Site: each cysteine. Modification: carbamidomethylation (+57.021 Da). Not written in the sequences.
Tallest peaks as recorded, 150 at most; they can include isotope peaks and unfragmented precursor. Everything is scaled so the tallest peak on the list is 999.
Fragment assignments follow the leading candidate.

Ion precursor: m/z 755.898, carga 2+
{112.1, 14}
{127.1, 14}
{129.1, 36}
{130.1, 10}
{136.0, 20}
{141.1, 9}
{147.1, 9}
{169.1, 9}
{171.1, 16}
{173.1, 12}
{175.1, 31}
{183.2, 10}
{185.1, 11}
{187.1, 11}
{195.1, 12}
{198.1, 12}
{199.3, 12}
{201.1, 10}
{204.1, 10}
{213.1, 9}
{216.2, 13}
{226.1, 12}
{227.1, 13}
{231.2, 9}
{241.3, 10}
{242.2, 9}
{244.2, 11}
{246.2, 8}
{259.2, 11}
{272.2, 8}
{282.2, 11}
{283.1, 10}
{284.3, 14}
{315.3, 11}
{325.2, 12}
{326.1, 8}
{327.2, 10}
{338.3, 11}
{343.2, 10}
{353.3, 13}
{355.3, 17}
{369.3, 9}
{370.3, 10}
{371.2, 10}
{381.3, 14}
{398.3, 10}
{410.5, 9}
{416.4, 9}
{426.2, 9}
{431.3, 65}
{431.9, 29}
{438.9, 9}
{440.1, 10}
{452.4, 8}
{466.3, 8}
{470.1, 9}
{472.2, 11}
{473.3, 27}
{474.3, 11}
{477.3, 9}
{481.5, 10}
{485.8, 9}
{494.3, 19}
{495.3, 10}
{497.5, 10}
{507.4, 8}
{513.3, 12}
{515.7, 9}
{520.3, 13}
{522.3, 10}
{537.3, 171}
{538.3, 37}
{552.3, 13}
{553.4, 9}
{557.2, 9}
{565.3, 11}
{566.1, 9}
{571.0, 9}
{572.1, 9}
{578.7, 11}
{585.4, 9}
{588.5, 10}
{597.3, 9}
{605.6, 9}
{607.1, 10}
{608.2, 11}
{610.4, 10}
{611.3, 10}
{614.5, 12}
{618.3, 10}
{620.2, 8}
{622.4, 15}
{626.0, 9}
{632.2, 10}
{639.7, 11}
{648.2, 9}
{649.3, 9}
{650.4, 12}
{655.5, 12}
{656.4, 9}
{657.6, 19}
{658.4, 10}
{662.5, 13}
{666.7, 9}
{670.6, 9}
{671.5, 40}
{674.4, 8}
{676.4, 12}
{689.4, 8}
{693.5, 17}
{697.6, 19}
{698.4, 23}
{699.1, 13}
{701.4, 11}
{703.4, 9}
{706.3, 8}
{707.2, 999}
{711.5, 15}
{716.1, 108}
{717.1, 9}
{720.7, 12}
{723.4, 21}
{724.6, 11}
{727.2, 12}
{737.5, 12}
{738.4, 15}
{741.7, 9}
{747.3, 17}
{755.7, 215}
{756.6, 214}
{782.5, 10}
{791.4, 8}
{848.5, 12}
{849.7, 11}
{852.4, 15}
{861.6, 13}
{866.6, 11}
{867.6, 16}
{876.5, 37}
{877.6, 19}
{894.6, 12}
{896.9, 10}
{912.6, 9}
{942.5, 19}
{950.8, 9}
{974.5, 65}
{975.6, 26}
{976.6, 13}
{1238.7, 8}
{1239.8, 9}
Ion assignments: y1 +R (175.1); y5 (537.3); y8²⁺ +PAR (431.3); b10 (974.5); b10-H3PO4 (876.5); p-H3PO4²⁺ (707.2); y5 13C (538.3); b10-H3PO4 13C (877.6); b10 13C (975.6)
Best match: VALAAGS(+79.97)PARPPPAR (confidence 0.99)
Formula: C63H108N21O20P
Bond coverage: 3 of 14
Source protein: Apical junction component 1 homolog (AJM1, C9J069)
Protein positions: 850-864
Organism: Homo sapiens
Order not shown by the fragments: V1-S7, P8-R10, P11-A14

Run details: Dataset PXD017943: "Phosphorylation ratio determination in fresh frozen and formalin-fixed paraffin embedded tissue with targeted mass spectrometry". Sample: Homo sapiens. Sample details: material: fresh frozen brain tissue; clinical group: normal brain. Acquisition was done on Orbitrap Fusion Lumos. Fragment masses are of low resolution, good to about 0.5 m/z.